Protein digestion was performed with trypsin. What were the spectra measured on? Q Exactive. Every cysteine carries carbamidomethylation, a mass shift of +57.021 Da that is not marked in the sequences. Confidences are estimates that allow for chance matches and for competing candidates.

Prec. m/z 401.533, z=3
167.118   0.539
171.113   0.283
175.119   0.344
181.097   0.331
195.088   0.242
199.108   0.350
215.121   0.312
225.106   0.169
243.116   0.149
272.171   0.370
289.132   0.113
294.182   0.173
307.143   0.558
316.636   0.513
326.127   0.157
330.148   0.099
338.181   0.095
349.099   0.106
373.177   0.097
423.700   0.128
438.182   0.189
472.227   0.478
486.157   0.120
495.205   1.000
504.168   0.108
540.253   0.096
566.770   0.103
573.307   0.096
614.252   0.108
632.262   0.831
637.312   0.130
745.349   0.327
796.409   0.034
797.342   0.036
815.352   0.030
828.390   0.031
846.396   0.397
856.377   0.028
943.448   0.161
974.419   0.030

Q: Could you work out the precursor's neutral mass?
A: With 1.00728 as the proton mass, (m/z − 1.00728) × 3 = 1201.577 Da.

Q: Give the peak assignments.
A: 307.143 y2+ +CK | 438.182 y3+ +M | 495.205 y4+ +G | 632.262 y5+ +H | 316.636 y5++ | 745.349 y6+ +I | 373.177 y6++ | 846.396 y7+ +T | 423.700 y7++ | 943.448 y8+ +P | 472.227 y8++ | 289.132 y2-H2O+ | 828.390 y7-H2O+ | 243.116 b2-NH3+ | 171.113 internal PT-CO | 181.097 internal PT-H2O | 195.088 internal HG | 199.108 internal PT | 326.127 internal HGM | 330.148 internal MPT | 349.099 internal GMC | 486.157 internal HGMC | 637.312 internal PTIHGM

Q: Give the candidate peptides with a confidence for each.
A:
#1 KMPTIHGMCK [0.99]

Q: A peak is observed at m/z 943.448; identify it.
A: The peak at m/z 943.448 is the ion y8+, which here means the last 8 residues (PTIHGMCK), charge 1+.

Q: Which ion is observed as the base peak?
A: m/z 495.205 is y4+: the last 4 residues (GMCK), charge 1+.